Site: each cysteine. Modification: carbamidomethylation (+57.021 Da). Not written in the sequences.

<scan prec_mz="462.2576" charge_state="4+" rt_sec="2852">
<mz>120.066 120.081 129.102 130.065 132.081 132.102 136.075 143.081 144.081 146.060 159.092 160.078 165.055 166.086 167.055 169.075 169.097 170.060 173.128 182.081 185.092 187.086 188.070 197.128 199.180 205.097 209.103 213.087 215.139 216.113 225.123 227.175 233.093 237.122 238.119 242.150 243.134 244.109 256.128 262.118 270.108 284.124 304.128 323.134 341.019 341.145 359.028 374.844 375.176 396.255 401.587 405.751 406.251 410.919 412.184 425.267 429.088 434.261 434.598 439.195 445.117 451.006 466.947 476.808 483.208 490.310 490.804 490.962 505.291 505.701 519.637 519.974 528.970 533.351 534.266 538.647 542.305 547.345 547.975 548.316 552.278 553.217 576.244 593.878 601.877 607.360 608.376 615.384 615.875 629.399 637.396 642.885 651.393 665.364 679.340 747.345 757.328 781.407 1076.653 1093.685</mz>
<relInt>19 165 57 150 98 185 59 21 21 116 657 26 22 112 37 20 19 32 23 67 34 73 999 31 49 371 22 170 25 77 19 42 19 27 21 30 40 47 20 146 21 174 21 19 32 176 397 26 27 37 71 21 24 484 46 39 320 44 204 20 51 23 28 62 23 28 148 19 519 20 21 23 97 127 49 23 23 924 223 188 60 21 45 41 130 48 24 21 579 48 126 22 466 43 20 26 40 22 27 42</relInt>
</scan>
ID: RGVRLVEGILHAPDAGW
Match confidence: confident
Elemental formula: C83H132N26O22 | Error: +0.2 ppm | Matched intensity: 54% | Bond coverage: 10 of 16 | From protein: TAR DNA-binding protein 43 (TARDBP, Q13148) | Organism: Homo sapiens | Specificity: one end was not made by the enzyme | Residues whose order the peaks leave open: R1-E7
Peak identities:
205.097 → y1
262.118 → y2
405.751 → b7++
434.261 → b8++
490.804 → b9++
1093.685 → b10
547.345 → b10++
615.875 → b11++
410.919 → b11+++
651.393 → b12++
434.598 → b12+++
466.947 → b13+++
505.291 → b14+++
528.970 → b15+++
547.975 → b16+++
187.086 → y1-H2O
244.109 → y2-H2O
1076.653 → b10-NH3
607.360 → b11-NH3++
642.885 → b12-NH3++
169.097 → int. AP
185.092 → int. PD-CO
199.180 → int. IL-CO
209.103 → int. HA
213.087 → int. PD
227.175 → int. IL
284.124 → int. APD
341.145 → int. PDAG
159.092 → W immonium

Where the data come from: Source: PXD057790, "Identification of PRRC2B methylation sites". The biological material was derived from Homo sapiens. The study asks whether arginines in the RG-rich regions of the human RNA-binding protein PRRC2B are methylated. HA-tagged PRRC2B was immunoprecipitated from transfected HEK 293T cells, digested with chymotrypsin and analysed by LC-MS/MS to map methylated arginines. Conditions of this sample: strain: HEK 293T; extract: chymotrypsin digest. The protease used was chymotrypsin. Peptides were fragmented with HCD and the spectra were recorded on Q Exactive.